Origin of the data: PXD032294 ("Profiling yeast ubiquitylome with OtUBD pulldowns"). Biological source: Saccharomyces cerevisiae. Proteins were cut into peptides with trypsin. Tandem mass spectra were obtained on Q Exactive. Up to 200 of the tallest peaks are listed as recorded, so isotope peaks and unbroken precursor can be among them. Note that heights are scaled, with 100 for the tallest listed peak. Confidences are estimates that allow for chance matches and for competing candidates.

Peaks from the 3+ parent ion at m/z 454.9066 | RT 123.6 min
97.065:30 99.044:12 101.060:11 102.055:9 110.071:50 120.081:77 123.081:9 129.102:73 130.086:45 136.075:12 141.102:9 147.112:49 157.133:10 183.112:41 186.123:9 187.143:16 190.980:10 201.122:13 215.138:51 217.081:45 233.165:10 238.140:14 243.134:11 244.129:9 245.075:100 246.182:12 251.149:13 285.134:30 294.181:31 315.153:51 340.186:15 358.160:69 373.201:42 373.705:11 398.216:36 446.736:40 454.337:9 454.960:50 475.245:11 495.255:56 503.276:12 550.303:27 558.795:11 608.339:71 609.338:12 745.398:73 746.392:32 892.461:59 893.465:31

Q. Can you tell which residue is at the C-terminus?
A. K = lysine.

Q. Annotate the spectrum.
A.
147.112 y1+ +K
294.181 y2+ +F
495.255 y4+ +SN
608.339 y5+ +L
745.398 y6+ +H
373.201 y6++
892.461 y7+ +F
446.736 y7++
503.276 y8++ +I
358.160 b3+ +LDE
129.102 y1-H2O+
130.086 y1-NH3+
558.795 y9-H2O++
201.122 a2+
215.138 internal-EI-CO
217.081 internal-DE-CO
243.134 internal-EI
245.075 internal-DE
251.149 internal-HL
285.134 internal-FH
398.216 internal-IFH
102.055 immonium E
110.071 immonium H
120.081 immonium F
373.705 y6++ isotope
609.338 y5+ isotope
893.465 y7+ isotope

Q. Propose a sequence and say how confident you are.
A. {"LDEIFHLSNFK": "99%"}

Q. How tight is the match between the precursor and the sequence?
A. The mass error is 0.0 ppm, as the calculated m/z is 454.9066.

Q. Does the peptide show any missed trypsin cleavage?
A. None were missed.

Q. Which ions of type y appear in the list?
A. y1, y2, y4, y5, y6, y7 and y8.